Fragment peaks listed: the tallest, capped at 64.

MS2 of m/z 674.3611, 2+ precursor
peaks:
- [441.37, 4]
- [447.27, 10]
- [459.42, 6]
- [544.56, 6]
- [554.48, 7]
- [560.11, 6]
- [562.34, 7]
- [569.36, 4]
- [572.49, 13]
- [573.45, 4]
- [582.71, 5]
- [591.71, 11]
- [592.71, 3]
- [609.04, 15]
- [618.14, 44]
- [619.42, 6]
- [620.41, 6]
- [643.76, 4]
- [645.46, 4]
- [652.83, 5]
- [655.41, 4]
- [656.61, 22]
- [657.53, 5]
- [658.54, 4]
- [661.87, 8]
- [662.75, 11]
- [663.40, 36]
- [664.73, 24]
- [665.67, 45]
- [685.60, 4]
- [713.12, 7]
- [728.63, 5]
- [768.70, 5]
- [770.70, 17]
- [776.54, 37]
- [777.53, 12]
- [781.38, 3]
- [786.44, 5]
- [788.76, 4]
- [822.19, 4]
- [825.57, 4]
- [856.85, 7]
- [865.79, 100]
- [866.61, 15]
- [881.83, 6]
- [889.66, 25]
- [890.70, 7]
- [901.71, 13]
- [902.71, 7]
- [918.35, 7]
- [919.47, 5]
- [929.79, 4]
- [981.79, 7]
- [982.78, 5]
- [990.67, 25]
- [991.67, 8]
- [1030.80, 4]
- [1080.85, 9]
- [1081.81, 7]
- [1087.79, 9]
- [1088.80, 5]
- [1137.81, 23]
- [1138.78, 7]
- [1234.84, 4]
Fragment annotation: 447.27 is y4 | 562.34 is y5 +D | 663.40 is y6 +T | 776.54 is y7 +L | 889.66 is y8 +L | 990.67 is y9 +T | 1137.81 is y10 +F | 1234.84 is y11 +P | 618.14 is y11++ | 459.42 is b4 | 572.49 is b5 +L | 685.60 is b6 +L | 901.71 is b8 +TD | 1030.80 is b9 +E | 1087.79 is b10 +G | 645.46 is y6-H2O | 609.04 is y11-H2O++ | 441.37 is b4-H2O | 554.48 is b5-H2O | 768.70 is b7-H2O | 665.67 is prec-H2O++ | 573.45 is b5 13C | 777.53 is y7 13C | 890.70 is y8 13C | 902.71 is b8 13C | 991.67 is y9 13C | 1088.80 is b10 13C | 1138.78 is y10 13C
Call: LPFTLLTDEGNK (99%)
PTMs: none; Calculated monoisotopic mass: 1346.7082 Da; Matched intensity: 52%; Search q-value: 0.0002

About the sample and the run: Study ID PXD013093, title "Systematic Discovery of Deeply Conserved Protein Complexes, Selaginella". Sample species: Selaginella moellendorffii. Sample conditions: run type: fraction series; material: green tissue; extract: native protein extract, size exclusion chromatography; fraction: SEC fraction 12. Digestion: trypsin. Instrument: Orbitrap Fusion Lumos. Expect fragment mass errors of up to 0.5 m/z.